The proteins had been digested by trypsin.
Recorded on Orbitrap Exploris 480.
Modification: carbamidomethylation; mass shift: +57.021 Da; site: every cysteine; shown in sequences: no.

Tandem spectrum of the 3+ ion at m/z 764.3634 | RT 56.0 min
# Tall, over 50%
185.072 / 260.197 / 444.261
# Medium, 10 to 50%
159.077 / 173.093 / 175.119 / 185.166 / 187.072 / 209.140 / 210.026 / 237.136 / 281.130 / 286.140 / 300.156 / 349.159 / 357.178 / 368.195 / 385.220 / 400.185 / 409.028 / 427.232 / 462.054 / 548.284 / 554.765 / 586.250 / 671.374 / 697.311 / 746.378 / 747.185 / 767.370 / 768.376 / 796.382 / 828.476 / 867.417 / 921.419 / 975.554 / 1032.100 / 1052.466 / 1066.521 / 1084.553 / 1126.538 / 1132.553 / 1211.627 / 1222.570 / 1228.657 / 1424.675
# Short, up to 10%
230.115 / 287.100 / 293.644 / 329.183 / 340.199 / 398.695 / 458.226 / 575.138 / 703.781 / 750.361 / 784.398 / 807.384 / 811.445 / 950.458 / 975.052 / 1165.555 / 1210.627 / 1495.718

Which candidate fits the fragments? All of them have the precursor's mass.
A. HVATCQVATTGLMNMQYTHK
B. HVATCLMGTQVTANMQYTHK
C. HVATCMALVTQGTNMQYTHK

Pick A, HVATCQVATTGLMNMQYTHK. The b and y ions that match come to 16 for A, 5 for B and 5 for C.

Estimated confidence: high, 99%
Marked peaks:
mz,ion
209.140,a_2
237.136,b_2
349.159,b_6^2
368.195,y_3-17
385.220,y_3
398.695,b_7^2
548.284,y_4
554.765,b_11-18^2
697.311,b_6
796.382,b_7
807.384,y_6
867.417,b_8
921.419,y_7
950.458,b_9-18
1052.466,y_8
1126.538,b_11
1165.555,y_9
1222.570,y_10
1424.675,y_12
1495.718,y_13